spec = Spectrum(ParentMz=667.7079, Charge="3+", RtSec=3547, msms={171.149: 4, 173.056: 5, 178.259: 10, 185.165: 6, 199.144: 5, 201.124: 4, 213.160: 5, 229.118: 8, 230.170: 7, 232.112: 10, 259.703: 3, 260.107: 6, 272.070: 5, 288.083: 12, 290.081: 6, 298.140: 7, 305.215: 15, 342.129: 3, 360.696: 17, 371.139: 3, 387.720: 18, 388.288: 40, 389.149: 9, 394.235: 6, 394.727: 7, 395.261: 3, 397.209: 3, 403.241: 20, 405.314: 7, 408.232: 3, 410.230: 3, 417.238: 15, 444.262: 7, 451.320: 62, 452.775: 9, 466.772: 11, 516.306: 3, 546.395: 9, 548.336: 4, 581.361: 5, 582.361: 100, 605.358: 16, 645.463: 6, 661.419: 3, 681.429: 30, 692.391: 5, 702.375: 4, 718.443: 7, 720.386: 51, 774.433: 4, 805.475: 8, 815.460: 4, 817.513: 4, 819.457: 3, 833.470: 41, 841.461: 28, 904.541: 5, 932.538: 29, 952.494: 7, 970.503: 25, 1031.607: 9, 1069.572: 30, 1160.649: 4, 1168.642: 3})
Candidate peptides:
- DGDK(tmtpro)LVVEC(cam)VMK(tmtpro) 0.99
Modified residues: a TMTpro tag on K4, carbamidomethylation on C9 and a TMTpro tag on K12
Elemental formula: C74[13C]14H151N17[15N]4O26S2
Monoisotopic mass: 2000.0932 Da
Precursor error: +4.3 ppm
Matched intensity: 79%
Backbone bonds with an ion: 10 of 11
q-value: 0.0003
Protein match: Fatty acid-binding protein, adipocyte (Fabp4, P04117)
Protein positions: 110-121
Neutral mass: 2000.102 Da
Order not shown by the fragments: D1-G2
Peak assignments:
mz,ion
171.149,internal-VV-CO
173.056,b2+
185.165,internal-LV-CO
199.144,internal-VV
201.124,internal-VE-CO
213.160,internal-LV
229.118,internal-VE
232.112,internal-C(cam)V-CO
260.107,internal-C(cam)V
272.070,internal-EC(cam)-H2O
288.083,b3+
290.081,internal-EC(cam)
305.215,cleaved tag
360.696,b4++
371.139,internal-VEC(cam)-H2O
389.149,internal-VEC(cam)
408.232,b5-H2O++
417.238,b5++
451.320,y1+
466.772,b6++
516.306,b7++
546.395,internal-K(tmtpro)L
548.336,internal-DK(tmtpro)
582.361,y2+
605.358,internal-GDK(tmtpro)
645.463,internal-K(tmtpro)LV
661.419,internal-DK(tmtpro)L
681.429,y3+
692.391,a4+
702.375,b4-H2O+
718.443,internal-GDK(tmtpro)L
720.386,b4+
805.475,a5+
815.460,b5-H2O+
833.470,b5+
841.461,y4+
904.541,a6+
932.538,b6+
952.494,y5-H2O+
970.503,y5+
1031.607,b7+
1069.572,y6+
1160.649,b8+
1168.642,y7+

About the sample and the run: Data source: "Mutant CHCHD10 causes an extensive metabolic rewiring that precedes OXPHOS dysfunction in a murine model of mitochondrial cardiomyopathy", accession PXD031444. Organism: Mus musculus. Experimental condition: material: heart. Digestion was done with trypsin. Mass spectrometer Orbitrap Fusion Lumos, fragmentation HCD.